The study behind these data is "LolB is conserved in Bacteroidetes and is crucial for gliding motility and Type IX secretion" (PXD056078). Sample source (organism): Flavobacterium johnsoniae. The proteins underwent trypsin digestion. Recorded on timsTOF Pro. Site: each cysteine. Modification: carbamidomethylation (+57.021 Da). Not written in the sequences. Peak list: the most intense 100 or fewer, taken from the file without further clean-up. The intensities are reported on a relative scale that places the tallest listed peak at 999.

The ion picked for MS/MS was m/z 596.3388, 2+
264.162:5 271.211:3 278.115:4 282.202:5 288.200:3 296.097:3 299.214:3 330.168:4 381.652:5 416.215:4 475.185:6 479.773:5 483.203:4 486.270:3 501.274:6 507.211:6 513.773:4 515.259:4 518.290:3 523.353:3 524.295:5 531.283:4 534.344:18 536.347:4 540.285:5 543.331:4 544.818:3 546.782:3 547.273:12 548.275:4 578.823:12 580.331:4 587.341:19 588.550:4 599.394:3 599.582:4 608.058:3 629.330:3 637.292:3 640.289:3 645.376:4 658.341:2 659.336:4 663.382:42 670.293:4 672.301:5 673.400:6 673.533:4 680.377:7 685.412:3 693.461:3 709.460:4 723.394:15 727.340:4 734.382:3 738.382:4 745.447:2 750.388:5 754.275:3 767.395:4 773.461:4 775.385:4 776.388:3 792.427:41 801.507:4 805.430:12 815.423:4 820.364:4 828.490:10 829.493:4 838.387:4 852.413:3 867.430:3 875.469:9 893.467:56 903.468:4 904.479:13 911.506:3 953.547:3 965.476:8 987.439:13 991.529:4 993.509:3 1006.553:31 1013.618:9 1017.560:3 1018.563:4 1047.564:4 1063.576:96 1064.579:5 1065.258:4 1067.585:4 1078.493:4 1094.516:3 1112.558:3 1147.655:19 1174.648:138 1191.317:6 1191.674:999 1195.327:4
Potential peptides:
* KGLTEEFVLR (99%)
Modified residues: none
Molecular formula: C54H90N14O16
Error: -2.4 ppm
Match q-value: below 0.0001
Residues whose order the peaks leave open: F7-V8
Annotated peaks: precursor at 1191.67 | y9 at 1063.58 | y7 at 893.47 | y5 at 663.38 | y6 at 792.43 | y8 at 1006.55 | precursor-H2O^2 at 587.34 | y4 at 534.34 | b8 at 904.48 | y7-H2O at 875.47 | int TEEF at 507.21 | y9+i at 1064.58 | y6-NH3 at 775.39 | y5-H2O at 645.38 | y6-NH3+i at 776.39 | y2 at 288.20 | b9 at 1017.56 | a3 at 271.21 | b6 at 658.34